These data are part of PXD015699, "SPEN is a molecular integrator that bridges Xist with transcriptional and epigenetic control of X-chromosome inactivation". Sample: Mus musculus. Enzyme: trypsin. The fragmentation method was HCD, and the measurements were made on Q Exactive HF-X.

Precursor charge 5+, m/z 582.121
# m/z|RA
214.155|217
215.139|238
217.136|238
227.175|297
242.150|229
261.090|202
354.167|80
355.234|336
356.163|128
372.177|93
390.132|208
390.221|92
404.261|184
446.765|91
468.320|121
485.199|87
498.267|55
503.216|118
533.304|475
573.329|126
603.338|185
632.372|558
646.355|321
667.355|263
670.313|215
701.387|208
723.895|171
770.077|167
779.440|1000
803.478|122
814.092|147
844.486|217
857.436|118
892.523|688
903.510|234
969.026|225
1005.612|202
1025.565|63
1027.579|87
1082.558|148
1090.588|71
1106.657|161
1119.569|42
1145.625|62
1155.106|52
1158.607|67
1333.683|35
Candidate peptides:
1. LIQLMEEIMAEKENKTIIFVETKR, 0.99
Elemental formula: C129H220N32O39S2
Monoisotopic mass: 2905.5657 Da
Matched intensity: 71%
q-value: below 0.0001
Protein's organism: Mus musculus
Observed mass: 2905.569 Da
Residues the ladder does not order: A10-K15, T22-R24
What each peak is: 404.26 -> y3, 533.30 -> y4, 632.37 -> y5, 779.44 -> y6, 390.22 -> y6 2+, 892.52 -> y7, 446.77 -> y7 2+, 1005.61 -> y8, 1106.66 -> y9, 903.51 -> y15 2+, 969.03 -> y16 2+, 646.36 -> y16 3+, 1025.57 -> y17 2+, 770.08 -> y19 3+, 227.18 -> b2, 355.23 -> b3, 468.32 -> b4, 857.44 -> b7, 214.16 -> internal-IQ-CO, 215.14 -> internal-TI, 242.15 -> internal-IQ, 261.09 -> internal-ME, 354.17 -> internal-EEI-H2O, 372.18 -> internal-EEI, 390.13 -> internal-MEE, 503.22 -> internal-LMEE